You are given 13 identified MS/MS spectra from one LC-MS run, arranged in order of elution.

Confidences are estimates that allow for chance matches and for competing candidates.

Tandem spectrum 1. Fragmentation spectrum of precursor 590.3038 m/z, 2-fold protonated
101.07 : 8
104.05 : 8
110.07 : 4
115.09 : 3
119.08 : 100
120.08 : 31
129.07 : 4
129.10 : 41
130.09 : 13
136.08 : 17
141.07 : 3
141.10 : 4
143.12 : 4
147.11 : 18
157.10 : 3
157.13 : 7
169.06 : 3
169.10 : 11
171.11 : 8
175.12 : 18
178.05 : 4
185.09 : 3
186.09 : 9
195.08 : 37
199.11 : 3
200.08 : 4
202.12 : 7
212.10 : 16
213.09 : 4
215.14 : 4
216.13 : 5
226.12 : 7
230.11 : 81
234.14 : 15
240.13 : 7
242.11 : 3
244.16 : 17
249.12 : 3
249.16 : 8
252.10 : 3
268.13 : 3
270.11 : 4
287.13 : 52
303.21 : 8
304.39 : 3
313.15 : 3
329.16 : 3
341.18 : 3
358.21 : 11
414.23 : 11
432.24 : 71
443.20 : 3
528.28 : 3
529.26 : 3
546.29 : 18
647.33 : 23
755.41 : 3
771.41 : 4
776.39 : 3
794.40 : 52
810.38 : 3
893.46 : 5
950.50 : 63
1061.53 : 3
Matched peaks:
y(1) +K 147.11
y(2) +S 234.14
y(4) +PT 432.24
y(5) +N 546.29
y(6) +T 647.33
y(7) +F 794.40
y(9) +GV 950.50
b(2) +TQ 230.11
b(3) +G 287.13
y(1)-H2O 129.10
y(1)-NH3 130.09
y(2)-H2O 216.13
y(4)-H2O 414.23
y(5)-H2O 528.28
y(5)-NH3 529.26
y(7)-H2O 776.39
y(10)-NH3 1061.53
b(2)-H2O 212.10
b(2)-NH3 213.09
b(3)-NH3 270.11
a(2) 202.12
GV internal 157.10
PT-CO internal 171.11
QG internal 186.09
PT internal 199.11
FT internal 249.12
TNP internal 313.15
immonium Q 101.07
immonium F 120.08
Candidate: TQGVFTNPTSK 99%
Precursor mass error: -0.1 ppm | Share of listed intensity explained: 63% | Bonds covered: 8 of 10 | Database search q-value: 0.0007 | Residues whose order the peaks leave open: T1-Q2, P8-T9

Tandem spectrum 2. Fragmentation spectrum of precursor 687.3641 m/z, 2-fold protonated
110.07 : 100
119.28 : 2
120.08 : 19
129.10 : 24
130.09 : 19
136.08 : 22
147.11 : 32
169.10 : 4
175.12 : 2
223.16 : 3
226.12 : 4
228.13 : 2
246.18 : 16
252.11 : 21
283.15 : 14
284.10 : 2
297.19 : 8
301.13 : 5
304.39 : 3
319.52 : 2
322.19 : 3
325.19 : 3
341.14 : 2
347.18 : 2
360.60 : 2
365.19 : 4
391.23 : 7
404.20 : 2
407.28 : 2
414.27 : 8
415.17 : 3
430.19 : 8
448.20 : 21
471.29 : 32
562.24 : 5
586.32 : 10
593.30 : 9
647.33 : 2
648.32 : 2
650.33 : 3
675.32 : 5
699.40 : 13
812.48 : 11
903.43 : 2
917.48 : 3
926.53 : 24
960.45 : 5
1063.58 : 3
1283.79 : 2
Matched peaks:
y(1) +K 147.11
y(2) +V 246.18
y(4) +PA 414.27
y(5) +G 471.29
y(6) +D 586.32
y(7) +I 699.40
y(8) +I 812.48
y(9) +N 926.53
y(10) +H 1063.58
b(3) +FYH 448.20
b(4) +N 562.24
b(5) +I 675.32
b(7) +ID 903.43
b(8) +G 960.45
y(1)-H2O 129.10
y(1)-NH3 130.09
b(3)-H2O 430.19
a(2) 283.15
a(5) 647.33
PA internal 169.10
GPA internal 226.12
NI internal 228.13
HN internal 252.11
YH internal 301.13
GPAV internal 325.19
DGPA internal 341.14
HNI internal 365.19
YHN internal 415.17
immonium H 110.07
immonium F 120.08
immonium Y 136.08
Candidate: FYHNIIDGPAVK 99%
Precursor mass error: -0.2 ppm | Share of listed intensity explained: 88% | Bonds covered: 9 of 11 | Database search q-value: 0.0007 | Residues whose order the peaks leave open: F1-Y2, P9-A10

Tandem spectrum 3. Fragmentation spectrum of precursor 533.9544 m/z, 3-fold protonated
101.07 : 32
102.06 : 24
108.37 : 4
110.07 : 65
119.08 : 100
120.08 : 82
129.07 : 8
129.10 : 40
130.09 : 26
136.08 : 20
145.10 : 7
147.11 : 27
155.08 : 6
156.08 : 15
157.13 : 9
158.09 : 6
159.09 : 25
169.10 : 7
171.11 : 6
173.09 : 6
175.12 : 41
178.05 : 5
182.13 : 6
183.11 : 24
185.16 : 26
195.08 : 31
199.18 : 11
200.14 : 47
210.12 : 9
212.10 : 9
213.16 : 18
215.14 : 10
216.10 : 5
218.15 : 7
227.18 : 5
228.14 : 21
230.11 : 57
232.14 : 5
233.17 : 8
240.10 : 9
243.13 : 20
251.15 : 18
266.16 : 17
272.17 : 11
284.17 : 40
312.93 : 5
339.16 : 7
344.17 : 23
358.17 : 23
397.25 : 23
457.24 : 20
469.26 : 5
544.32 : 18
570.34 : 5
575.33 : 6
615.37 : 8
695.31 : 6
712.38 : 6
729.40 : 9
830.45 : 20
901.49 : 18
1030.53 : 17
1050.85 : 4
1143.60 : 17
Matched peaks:
y(1) +K 147.11
y(2) +H 284.17
y(3) +L 397.25
y(4) +F 544.32
y(5) +A 615.37
y(6) +N 729.40
y(7) +T 830.45
y(8) +A 901.49
y(9) +E 1030.53
y(10) +I 1143.60
b(2) +TQ 230.11
b(3) +Q 358.17
b(4) +V 457.24
y(1)-H2O 129.10
y(1)-NH3 130.09
y(2)-H2O 266.16
y(6)-NH3 712.38
b(2)-H2O 212.10
immonium Q 101.07
immonium E 102.06
immonium H 110.07
immonium F 120.08
Candidate: TQQVIEATNAFLHK 99%
Precursor mass error: -0.2 ppm | Share of listed intensity explained: 49% | Bonds covered: 12 of 13 | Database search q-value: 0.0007 | Residues whose order the peaks leave open: T1-Q2

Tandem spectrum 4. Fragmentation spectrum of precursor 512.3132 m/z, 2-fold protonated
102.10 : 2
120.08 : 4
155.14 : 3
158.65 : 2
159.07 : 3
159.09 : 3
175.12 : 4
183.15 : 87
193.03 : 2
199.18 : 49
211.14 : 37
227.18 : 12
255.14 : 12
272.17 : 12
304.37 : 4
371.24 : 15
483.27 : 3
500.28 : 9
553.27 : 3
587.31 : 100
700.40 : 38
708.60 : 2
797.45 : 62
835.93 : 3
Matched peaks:
y(1) +R 175.12
y(2) +P 272.17
y(3) +V 371.24
y(4) +E 500.28
y(5) +S 587.31
y(6) +L 700.40
y(7) +P 797.45
b(2) +LL 227.18
y(2)-NH3 255.14
a(2) 199.18
LP-CO internal 183.15
LP internal 211.14
Candidate: LLPLSEVPR 99%
Precursor mass error: -0.6 ppm | Share of listed intensity explained: 92% | Bonds covered: 7 of 8 | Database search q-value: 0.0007 | Residues whose order the peaks leave open: none

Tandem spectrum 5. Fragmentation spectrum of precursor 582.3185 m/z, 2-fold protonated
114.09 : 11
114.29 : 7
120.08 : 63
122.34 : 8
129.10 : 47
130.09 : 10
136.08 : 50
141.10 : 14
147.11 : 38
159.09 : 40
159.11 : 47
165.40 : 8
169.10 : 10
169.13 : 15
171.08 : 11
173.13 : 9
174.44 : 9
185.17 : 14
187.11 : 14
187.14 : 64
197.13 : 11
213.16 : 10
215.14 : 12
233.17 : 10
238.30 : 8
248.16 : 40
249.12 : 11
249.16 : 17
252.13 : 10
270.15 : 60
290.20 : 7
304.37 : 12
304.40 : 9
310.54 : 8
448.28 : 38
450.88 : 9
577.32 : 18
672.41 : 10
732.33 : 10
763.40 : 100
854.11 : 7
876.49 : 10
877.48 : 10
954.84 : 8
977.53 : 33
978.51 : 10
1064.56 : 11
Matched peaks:
y(1) +K 147.11
y(2) +T 248.16
y(4) +TV 448.28
y(5) +E 577.32
y(6) +W 763.40
y(7) +L 876.49
y(8) +T 977.53
y(9) +S 1064.56
b(2) +VS 187.11
y(1)-H2O 129.10
y(1)-NH3 130.09
b(2)-H2O 169.10
b(3)-H2O 270.15
a(2) 159.11
TL-CO internal 187.14
TL-H2O internal 197.13
TL internal 215.14
immonium W 159.09
Candidate: VSTLWETVTK 99%
Precursor mass error: -0.8 ppm | Share of listed intensity explained: 61% | Bonds covered: 8 of 9 | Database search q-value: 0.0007 | Residues whose order the peaks leave open: T7-V8

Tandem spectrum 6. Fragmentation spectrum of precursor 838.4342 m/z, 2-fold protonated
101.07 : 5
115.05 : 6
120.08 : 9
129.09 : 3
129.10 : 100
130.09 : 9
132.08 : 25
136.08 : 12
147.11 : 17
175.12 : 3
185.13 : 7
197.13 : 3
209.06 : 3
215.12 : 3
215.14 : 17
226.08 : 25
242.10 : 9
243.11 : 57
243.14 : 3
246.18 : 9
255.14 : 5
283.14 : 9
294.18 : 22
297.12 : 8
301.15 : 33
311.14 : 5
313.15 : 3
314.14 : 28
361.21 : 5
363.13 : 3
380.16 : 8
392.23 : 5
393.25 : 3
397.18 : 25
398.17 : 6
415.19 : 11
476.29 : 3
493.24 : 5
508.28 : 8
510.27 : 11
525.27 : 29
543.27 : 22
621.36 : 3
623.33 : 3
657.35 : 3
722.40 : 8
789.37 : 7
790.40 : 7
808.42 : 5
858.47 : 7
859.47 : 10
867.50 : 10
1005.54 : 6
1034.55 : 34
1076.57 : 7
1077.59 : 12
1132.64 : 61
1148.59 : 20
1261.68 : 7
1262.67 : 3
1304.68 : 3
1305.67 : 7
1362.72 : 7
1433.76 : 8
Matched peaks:
y(1) +K 147.11
y(2) +V 246.18
y(3) +D 361.21
y(4) +F 508.28
y(5) +L 621.36
y(6) +T 722.40
y(9) +PSQ 1034.55
y(10) +N 1148.59
y(11) +I 1261.68
y(12) +T 1362.72
y(13) +A 1433.76
b(2) +NQ 243.11
b(3) +A 314.14
b(4) +T 415.19
y(1)-H2O 129.10
y(1)-NH3 130.09
b(2)-NH3 226.08
b(3)-NH3 297.12
b(4)-H2O 397.18
b(4)-NH3 398.17
b(5)-H2O 510.27
a(2) 215.12
QAT-H2O internal 283.14
QAT internal 301.15
PSQ internal 313.15
immonium Q 101.07
immonium F 120.08
Candidate: NQATINPSQTLFDVK 99%
Precursor mass error: -2.3 ppm | Share of listed intensity explained: 57% | Bonds covered: 11 of 14 | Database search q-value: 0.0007 | Residues whose order the peaks leave open: N1-Q2, P7-Q9

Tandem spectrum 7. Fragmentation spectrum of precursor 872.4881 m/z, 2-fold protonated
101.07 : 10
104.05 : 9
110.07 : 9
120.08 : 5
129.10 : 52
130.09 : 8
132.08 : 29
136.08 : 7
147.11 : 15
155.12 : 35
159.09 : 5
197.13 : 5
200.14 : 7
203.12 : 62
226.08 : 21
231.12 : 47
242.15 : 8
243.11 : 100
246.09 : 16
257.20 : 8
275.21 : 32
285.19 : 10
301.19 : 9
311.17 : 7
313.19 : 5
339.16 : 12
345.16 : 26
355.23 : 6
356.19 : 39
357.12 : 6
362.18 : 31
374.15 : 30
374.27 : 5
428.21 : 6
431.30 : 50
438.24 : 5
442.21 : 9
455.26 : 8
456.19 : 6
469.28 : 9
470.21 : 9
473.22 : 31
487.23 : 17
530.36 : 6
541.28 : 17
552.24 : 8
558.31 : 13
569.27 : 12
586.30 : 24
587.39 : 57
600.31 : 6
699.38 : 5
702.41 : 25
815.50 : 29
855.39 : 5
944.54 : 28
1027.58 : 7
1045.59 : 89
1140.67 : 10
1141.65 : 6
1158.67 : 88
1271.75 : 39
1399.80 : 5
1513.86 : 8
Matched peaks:
y(1) +K 147.11
y(2) +K 275.21
y(3) +V 374.27
y(4) +G 431.30
y(5) +V 530.36
y(6) +G 587.39
y(7) +D 702.41
y(8) +I 815.50
y(9) +E 944.54
y(10) +T 1045.59
y(11) +L 1158.67
y(12) +L 1271.75
y(13) +Q 1399.80
y(14) +N 1513.86
b(2) +VM 231.12
b(3) +N 345.16
b(4) +Q 473.22
b(5) +L 586.30
b(6) +L 699.38
y(1)-H2O 129.10
y(1)-NH3 130.09
y(2)-H2O 257.20
y(10)-H2O 1027.58
y(11)-H2O 1140.67
y(11)-NH3 1141.65
b(4)-NH3 456.19
b(5)-NH3 569.27
a(2) 203.12
a(5) 558.31
QL internal 242.15
NQ internal 243.11
MN internal 246.09
GVK internal 285.19
GVGV internal 313.19
QLL internal 355.23
NQL internal 356.19
MNQ internal 374.15
NQLL internal 469.28
MNQL internal 487.23
immonium Q 101.07
immonium M 104.05
Candidate: VMNQLLTEIDGVGVKK 99%
Precursor mass error: +0.9 ppm | Share of listed intensity explained: 80% | Bonds covered: 14 of 15 | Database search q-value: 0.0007 | Residues whose order the peaks leave open: V1-M2

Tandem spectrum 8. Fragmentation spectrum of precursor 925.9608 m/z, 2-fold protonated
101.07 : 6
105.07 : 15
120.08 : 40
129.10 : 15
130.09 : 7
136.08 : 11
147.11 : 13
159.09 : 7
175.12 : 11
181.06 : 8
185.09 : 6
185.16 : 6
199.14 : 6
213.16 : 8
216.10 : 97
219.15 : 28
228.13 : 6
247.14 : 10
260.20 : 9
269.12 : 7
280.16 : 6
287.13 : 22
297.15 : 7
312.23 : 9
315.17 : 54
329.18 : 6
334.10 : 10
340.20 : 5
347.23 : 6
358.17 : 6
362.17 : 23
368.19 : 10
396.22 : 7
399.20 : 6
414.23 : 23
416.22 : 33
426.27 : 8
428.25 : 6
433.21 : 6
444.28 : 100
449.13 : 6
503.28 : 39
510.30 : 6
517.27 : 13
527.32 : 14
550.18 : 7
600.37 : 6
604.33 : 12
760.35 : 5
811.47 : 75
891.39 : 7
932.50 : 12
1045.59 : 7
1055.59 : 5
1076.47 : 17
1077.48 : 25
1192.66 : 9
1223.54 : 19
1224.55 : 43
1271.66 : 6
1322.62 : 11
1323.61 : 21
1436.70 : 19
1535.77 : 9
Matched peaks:
y(1) +K 147.11
y(2) +L 260.20
y(3) +S 347.23
y(4) +P 444.28
y(6) +GV 600.37
y(8) +PN 811.47
y(10) +MI 1055.59
y(12) +DT 1271.66
b(2) +FV 247.14
b(3) +D 362.17
b(4) +A 433.21
y(1)-H2O 129.10
y(1)-NH3 130.09
y(4)-H2O 426.27
a(2) 219.15
PNG internal 269.12
DAM[Oxidation] internal 334.10
PNGV internal 368.19
DAM[Oxidation]D internal 449.13
immonium F 120.08
Candidate: FVDAM[Oxidation]DTMIPNGVPSLK 90%
Precursor mass error: +6.3 ppm | Share of listed intensity explained: 37% | Bonds covered: 11 of 16 | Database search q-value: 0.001 | Residues whose order the peaks leave open: F1-V2, D6-T7, M8-I9, P10-N11, G12-V13

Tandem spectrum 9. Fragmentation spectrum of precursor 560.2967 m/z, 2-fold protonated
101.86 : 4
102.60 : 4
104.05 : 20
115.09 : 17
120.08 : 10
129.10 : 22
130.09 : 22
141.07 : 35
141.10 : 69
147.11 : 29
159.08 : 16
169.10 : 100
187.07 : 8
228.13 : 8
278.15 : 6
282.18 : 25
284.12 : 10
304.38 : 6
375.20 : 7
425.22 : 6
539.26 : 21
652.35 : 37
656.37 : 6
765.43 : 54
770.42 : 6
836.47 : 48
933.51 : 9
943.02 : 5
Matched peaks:
y(1) +K 147.11
y(2) +M 278.15
y(3) +F 425.22
y(4) +N 539.26
y(5) +L 652.35
y(6) +I 765.43
y(7) +A 836.47
y(8) +P 933.51
b(2) +AD 187.07
b(3) +P 284.12
y(1)-H2O 129.10
y(1)-NH3 130.09
a(2) 159.08
PA-CO internal 141.10
PA internal 169.10
LN internal 228.13
PAI internal 282.18
LNF internal 375.20
immonium M 104.05
immonium F 120.08
Candidate: ADPAILNFMK 99%
Precursor mass error: -0.5 ppm | Share of listed intensity explained: 86% | Bonds covered: 8 of 9 | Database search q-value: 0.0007 | Residues whose order the peaks leave open: A1-D2

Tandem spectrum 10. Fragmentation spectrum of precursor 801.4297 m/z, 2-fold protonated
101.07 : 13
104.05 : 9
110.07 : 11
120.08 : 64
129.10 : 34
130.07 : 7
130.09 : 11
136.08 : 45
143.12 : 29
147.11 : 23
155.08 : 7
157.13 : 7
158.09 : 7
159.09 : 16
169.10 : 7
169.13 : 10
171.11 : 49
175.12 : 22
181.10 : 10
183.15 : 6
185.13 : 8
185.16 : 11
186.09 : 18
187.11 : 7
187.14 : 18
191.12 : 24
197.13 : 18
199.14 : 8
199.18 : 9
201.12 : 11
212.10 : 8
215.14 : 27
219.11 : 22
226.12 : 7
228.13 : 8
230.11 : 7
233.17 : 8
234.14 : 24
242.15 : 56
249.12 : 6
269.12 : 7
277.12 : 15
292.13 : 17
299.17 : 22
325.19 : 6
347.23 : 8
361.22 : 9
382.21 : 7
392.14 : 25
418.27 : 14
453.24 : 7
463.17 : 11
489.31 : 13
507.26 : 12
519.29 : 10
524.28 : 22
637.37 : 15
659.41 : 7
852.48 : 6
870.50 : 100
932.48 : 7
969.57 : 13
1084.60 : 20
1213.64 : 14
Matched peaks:
y(1) +K 147.11
y(2) +S 234.14
y(3) +L 347.23
y(4) +A 418.27
y(5) +A 489.31
y(7) +GL 659.41
y(9) +PN 870.50
y(10) +V 969.57
y(11) +D 1084.60
y(12) +E 1213.64
b(2) +GI 171.11
b(3) +A 242.15
y(1)-H2O 129.10
y(1)-NH3 130.09
a(2) 143.12
IA-CO internal 157.13
VP-CO internal 169.13
IA internal 185.13
AF-CO internal 191.12
VP internal 197.13
LS internal 201.12
PN internal 212.10
AF internal 219.11
FE-CO internal 249.12
PNG internal 269.12
FE internal 277.12
PNGL internal 382.21
FED internal 392.14
PNGLA internal 453.24
PNGLAA internal 524.28
immonium F 120.08
Candidate: GIAFEDVPNGLAALSK 99%
Precursor mass error: -0.8 ppm | Share of listed intensity explained: 63% | Bonds covered: 12 of 15 | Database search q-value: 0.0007 | Residues whose order the peaks leave open: G1-I2, P8-N9, G10-L11

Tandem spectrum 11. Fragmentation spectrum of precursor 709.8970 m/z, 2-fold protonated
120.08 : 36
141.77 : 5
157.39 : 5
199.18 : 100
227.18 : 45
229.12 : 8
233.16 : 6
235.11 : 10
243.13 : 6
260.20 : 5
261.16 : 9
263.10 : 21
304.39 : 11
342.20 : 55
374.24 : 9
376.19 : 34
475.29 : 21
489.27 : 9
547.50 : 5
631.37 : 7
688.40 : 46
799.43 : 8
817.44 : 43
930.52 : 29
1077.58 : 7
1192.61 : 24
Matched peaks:
y(2) +LK 260.20
y(3) +N 374.24
y(4) +T 475.29
y(6) +GV 631.37
y(7) +G 688.40
y(8) +E 817.44
y(9) +L 930.52
y(10) +F 1077.58
y(11) +D 1192.61
b(2) +LL 227.18
b(3) +D 342.20
b(4) +F 489.27
y(8)-H2O 799.43
a(2) 199.18
LD internal 229.12
FL-CO internal 233.16
DF-CO internal 235.11
LE internal 243.13
FL internal 261.16
DF internal 263.10
LDF internal 376.19
immonium F 120.08
Candidate: LLDFLEGGVTNLK 99%
Precursor mass error: -1.6 ppm | Share of listed intensity explained: 95% | Bonds covered: 9 of 12 | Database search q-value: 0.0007 | Residues whose order the peaks leave open: G8-V9, L12-K13

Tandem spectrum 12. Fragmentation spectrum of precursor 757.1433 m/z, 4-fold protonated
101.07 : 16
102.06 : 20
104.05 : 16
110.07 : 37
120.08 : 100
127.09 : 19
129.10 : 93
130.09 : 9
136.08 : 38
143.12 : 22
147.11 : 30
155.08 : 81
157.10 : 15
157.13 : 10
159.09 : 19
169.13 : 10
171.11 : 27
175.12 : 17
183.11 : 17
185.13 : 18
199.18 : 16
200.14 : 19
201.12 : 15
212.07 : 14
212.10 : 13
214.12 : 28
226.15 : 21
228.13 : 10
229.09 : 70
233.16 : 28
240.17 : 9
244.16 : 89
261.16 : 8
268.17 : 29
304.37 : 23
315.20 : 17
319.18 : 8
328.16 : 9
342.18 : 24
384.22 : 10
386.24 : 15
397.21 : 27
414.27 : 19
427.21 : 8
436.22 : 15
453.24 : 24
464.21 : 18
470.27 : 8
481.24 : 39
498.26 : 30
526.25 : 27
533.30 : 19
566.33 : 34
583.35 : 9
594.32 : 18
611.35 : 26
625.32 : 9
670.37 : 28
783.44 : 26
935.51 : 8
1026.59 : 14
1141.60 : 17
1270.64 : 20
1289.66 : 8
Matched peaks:
y(1) +K 147.11
y(2) +P 244.16
y(3) +A 315.20
y(4) +A 386.24
y(5) +F 533.30
y(6) +H 670.37
y(7) +I 783.44
y(11) 1141.60
y(12) +E 1270.64
b(2) +LG 171.11
b(4) +VN 384.22
b(5) +N 498.26
b(6) +I 611.35
y(1)-H2O 129.10
y(1)-NH3 130.09
y(2)-H2O 226.15
b(5)-NH3 481.24
b(6)-NH3 594.32
a(2) 143.12
a(5) 470.27
IPG internal 268.17
VNN internal 328.16
NNI internal 342.18
PGIE internal 397.21
HFAA internal 427.21
PGIEE internal 526.25
PGIEEV internal 625.32
immonium E 102.06
immonium M 104.05
immonium H 110.07
immonium F 120.08
Candidate: LGVNNIPGIEEVNMFKEDGSVIHFAAPK 99%
Precursor mass error: +2.0 ppm | Share of listed intensity explained: 56% | Bonds covered: 13 of 27 | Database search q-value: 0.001 | Residues whose order the peaks leave open: L1-G2, V3-N4, P7-K16, D18-V21

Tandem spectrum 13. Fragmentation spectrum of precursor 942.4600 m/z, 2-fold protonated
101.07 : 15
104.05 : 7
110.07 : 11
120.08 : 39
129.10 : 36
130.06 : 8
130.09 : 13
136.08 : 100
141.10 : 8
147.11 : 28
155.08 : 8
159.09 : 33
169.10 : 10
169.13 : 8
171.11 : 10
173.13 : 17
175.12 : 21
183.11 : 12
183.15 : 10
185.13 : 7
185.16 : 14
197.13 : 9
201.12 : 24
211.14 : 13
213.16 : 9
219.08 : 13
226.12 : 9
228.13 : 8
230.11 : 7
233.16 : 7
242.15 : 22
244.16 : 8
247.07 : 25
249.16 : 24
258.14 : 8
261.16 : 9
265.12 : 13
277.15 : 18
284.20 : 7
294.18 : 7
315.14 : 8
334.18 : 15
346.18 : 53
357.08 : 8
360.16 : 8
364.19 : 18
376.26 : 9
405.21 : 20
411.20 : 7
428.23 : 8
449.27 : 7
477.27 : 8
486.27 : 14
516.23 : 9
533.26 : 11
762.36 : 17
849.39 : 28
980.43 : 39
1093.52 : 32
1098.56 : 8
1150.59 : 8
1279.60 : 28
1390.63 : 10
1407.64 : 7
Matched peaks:
y(1) +K 147.11
y(4) +QEE 533.26
y(6) +TQ 762.36
y(7) +S 849.39
y(8) +M 980.43
y(9) +L 1093.52
y(10) +W 1279.60
b(2) +VT 201.12
b(3) +Y 364.19
b(4) +L 477.27
y(1)-H2O 129.10
y(1)-NH3 130.09
y(2)-H2O 258.14
y(4)-NH3 516.23
y(11)-NH3 1390.63
b(2)-H2O 183.11
b(3)-H2O 346.18
a(2) 173.13
a(4) 449.27
MS internal 219.08
TQ internal 230.11
LQ internal 242.15
YL-CO internal 249.16
TY internal 265.12
YL internal 277.15
YLQ internal 405.21
LQW internal 428.23
immonium Q 101.07
immonium M 104.05
immonium Y 136.08
immonium W 159.09
Candidate: VTYLQWLMSTQQEEK 99%
Precursor mass error: -4.3 ppm | Share of listed intensity explained: 66% | Bonds covered: 10 of 14 | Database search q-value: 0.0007 | Residues whose order the peaks leave open: V1-T2, T10-Q11, Q12-E14

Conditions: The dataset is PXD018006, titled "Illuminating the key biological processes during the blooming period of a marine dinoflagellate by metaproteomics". Source species: Prorocentrum donghaiense. Metaproteomic comparison of field-collected cells of the bloom-forming marine dinoflagellate Prorocentrum donghaiense at non-bloom, mid-bloom and late-bloom stages, asking how high biomass growth is sustained under low CO2 and inorganic nutrients. The deposited runs appear to be high-pH fractions of peptide samples. Experimental condition: material: cells (field phytoplankton); setting: coastal sea, dinoflagellate bloom area; extract: tryptic peptides, high-pH reversed-phase fraction. Digested with trypsin. Run on Q Exactive HF, fragmented with HCD.